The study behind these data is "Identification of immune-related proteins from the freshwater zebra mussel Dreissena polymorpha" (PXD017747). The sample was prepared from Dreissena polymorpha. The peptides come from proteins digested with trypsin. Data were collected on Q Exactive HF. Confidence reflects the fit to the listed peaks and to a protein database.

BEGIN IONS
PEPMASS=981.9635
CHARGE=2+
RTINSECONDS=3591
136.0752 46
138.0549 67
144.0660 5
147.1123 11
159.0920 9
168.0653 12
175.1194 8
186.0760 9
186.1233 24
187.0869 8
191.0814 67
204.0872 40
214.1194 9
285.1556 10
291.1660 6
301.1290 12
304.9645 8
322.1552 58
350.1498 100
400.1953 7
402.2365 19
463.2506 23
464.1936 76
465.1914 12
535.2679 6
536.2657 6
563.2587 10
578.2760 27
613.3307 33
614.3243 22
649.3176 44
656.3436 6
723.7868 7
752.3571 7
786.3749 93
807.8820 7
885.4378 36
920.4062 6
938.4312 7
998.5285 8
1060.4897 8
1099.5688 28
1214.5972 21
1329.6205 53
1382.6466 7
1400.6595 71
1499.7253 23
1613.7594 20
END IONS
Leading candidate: YWNVADDTLVHADATGSK
Est. probability: 99%
Elemental formula: C86H127N23O30 | Calculated mass: 1961.9119 Da | Mass error: +0.3 ppm | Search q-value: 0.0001 | Species: Dreissena polymorpha
Annotation: y1 147.1123, y3 291.1660, y5 463.2506, y6 578.2760, y7 649.3176, y8 786.3749, y9 885.4378, y10 998.5285, y11 1099.5688, y12 1214.5972, y13 1329.6205, y14 1400.6595, y15 1499.7253, y16 1613.7594, b2 350.1498, b3 464.1936, b4 563.2587, y14-H2O 1382.6466, a2 322.1552, a4 535.2679, internal NV-CO 186.1233, internal NV 214.1194, internal NVA 285.1556, internal WN 301.1290, internal WNV 400.1953, Imm-Y 136.0752, Imm-W 159.0920